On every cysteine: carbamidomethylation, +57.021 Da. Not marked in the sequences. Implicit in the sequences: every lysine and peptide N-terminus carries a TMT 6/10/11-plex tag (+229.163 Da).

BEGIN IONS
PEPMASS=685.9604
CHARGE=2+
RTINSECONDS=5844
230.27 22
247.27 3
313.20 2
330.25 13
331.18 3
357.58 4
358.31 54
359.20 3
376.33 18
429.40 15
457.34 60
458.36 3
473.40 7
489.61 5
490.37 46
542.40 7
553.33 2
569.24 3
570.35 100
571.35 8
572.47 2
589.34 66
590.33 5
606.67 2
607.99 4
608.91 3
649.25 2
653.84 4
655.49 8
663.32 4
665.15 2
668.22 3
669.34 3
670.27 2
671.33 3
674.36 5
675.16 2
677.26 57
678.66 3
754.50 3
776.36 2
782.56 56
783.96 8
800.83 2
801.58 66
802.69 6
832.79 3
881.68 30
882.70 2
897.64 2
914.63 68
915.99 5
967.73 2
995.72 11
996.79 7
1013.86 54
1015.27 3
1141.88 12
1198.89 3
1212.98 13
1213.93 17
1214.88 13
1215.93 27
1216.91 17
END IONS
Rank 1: QVILVVNK, confident
Mods: only the fixed ones
Elemental formula: C58[13C]8H117N13[15N]2O15
Precursor mass error: -0.0 ppm
Order taken from the database: L4-V5
Peak assignments:
330.25: a1
358.31: b1
376.33: y1
429.40: a2
457.34: b2
458.36: b2 13C
473.40: y2-NH3
490.37: y2
542.40: a3
553.33: b3-NH3
570.35: b3
589.34: y3
590.33: y3 13C
655.49: a4
677.26: p-H2O++
782.56: b5
801.58: y5
802.69: y5 13C
881.68: b6
882.70: b6 13C
897.64: y6-NH3
914.63: y6
995.72: b7
1013.86: y7

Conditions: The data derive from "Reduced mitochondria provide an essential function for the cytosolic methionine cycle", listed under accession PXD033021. The biological source of the sample is Paratrimastix pyriformis. Conditions of this sample: material: cells; tmt channels: differential centrifugation subcellular fractions (LOPIT). Cleavage enzyme: trypsin. The instrument was Orbitrap Fusion, and the fragmentation method was CID. Low-resolution MS/MS; allow 0.5 m/z on fragment masses.